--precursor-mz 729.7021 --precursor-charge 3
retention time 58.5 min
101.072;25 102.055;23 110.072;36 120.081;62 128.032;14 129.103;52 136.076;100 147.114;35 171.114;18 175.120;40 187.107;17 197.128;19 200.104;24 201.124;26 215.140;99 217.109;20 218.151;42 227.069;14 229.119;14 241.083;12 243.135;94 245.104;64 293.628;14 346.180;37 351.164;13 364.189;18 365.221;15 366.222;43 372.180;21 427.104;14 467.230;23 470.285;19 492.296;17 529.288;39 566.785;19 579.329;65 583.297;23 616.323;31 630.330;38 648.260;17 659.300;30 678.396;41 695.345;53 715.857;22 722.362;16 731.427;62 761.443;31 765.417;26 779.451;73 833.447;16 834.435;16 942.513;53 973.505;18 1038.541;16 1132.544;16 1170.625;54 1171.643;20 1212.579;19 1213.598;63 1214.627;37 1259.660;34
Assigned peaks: imm E at 102.055, imm F at 120.081, imm Y at 136.076, y1 at 175.120, a2 at 215.140, b2 at 243.135, internal-YTV-H2O at 346.180, internal-YTV at 364.189, b3 at 372.180, y4 at 492.296, y5 at 579.329, y6 at 678.396, y7-H2O at 761.443, y7 at 779.451, y8 at 942.513, y10 at 1170.625
Proposed peptide: LEEIDSDSKDIYTVSFGIR
Confidence: firm
Modified residues: none
Molecular formula: C96H151N23O35
Theoretical neutral mass: 2186.0743 Da
Mass error: +4.6 ppm
Bonds covered: 9 of 18
Protein match: 2-methoxy-6-polyprenyl-1,4-benzoquinol methylase, mitochondrial (COQ5, P49017)
Residues: 183-201
Neutral mass: 2186.084 Da
Residues whose order the peaks leave open: L1-E2, I4-K9, D10-I11, F16-I18

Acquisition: The sample material stems from Saccharomyces cerevisiae. Cleavage enzyme: trypsin. Ions fragmented via HCD.